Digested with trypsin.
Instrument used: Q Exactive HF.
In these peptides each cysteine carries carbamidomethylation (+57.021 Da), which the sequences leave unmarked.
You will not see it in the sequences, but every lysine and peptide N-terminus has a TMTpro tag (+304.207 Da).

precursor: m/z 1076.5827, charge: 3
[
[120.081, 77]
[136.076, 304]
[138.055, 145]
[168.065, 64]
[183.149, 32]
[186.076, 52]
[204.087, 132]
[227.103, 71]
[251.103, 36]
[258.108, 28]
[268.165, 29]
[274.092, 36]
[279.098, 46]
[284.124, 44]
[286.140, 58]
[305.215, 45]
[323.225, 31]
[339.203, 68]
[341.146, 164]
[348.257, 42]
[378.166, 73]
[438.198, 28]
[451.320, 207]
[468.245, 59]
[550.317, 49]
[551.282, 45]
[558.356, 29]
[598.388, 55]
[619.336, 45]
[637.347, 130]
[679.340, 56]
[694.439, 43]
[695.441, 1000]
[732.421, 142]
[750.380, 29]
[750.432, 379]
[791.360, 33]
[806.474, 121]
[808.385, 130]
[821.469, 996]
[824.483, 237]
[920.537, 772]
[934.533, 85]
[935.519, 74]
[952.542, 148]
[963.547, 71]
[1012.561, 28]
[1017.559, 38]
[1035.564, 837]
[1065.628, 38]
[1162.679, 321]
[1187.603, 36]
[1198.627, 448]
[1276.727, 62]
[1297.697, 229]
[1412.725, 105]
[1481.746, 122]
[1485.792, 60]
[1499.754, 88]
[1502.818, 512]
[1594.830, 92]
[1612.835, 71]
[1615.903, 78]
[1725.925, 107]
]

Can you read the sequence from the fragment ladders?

The precursor ion (m/z 1076.5827, charge 3+) has a neutral mass of 3226.726 Da.

Start at 19.018 (water plus a proton) and follow the y series from the C-terminus:
y1 451.320: +432.302 = K(+304.21)
y2 598.388: +147.068 = F
y3 695.441: +97.053 = P
y4 824.483: +129.042 = E
y5 952.542: +128.059 = Q
y6 1065.628: +113.086 = L/I
y7 1162.679: +97.051 = P
y8 1276.727: +114.048 = N
y10 1502.818: +226.091 = tentatively E + P, order unknown
y11 1615.903: +113.085 = L/I
Gap between the last y ion and the whole peptide (MH+): 1611.83 = a gap of unknown composition

Start at 1.007 (a proton) and follow the b series from the N-terminus:
b 550.317: +549.310 = tentatively M + N, after taking off the terminal +304.21, order unknown
b 637.347: +87.030 = S
b 750.432: +113.085 = L/I
b 821.469: +71.037 = A
b 920.537: +99.068 = V
b 1035.564: +115.027 = D
b 1198.627: +163.063 = Y
b 1297.697: +99.070 = V
b 1412.725: +115.028 = D
b 1499.754: +87.029 = S
b 1612.835: +113.081 = L/I
b 1725.925: +113.090 = L/I

Putting the steps together: [549.310 Da]SLAVDYVDSLL[226.091 Da]NPLQEPFK. This is not a full sequence. Any L could be I.

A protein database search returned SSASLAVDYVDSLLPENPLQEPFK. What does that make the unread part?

549.310 Da is [TMTpro]-SSA, whose residues add up to 549.308.
226.091 Da is PE, whose residues add up to 226.095.
The whole peptide comes to 3226.726 Da, against 3226.726 measured.

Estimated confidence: almost certain, 99%
Peak labels:
ion	m/z
Imm-F	120.08
Imm-Y	136.08
PE internal	227.10
DY-CO internal	251.10
QE internal	258.11
DY internal	279.10
AVD internal	286.14
cleaved tag	305.22
PLQ internal	339.20
PEN internal	341.15
VDY internal	378.17
PENP internal	438.20
y1	451.32
PLQE internal	468.25
b3	550.32
PENPL internal	551.28
y2	598.39
b4-H2O	619.34
b4	637.35
PENPLQ internal	679.34
y3	695.44
b5-H2O	732.42
b5	750.43
y4-H2O	806.47
b6	821.47
y4	824.48
b7	920.54
y5-H2O	934.53
y5-NH3	935.52
y5	952.54
b8-H2O	1017.56
b8	1035.56
y6	1065.63
y7	1162.68
b9	1198.63
y8	1276.73
b10	1297.70
b11	1412.73
b12-H2O	1481.75
y10-NH3	1485.79
b12	1499.75
y10	1502.82
b13-H2O	1594.83
b13	1612.84
y11	1615.90
b14	1725.93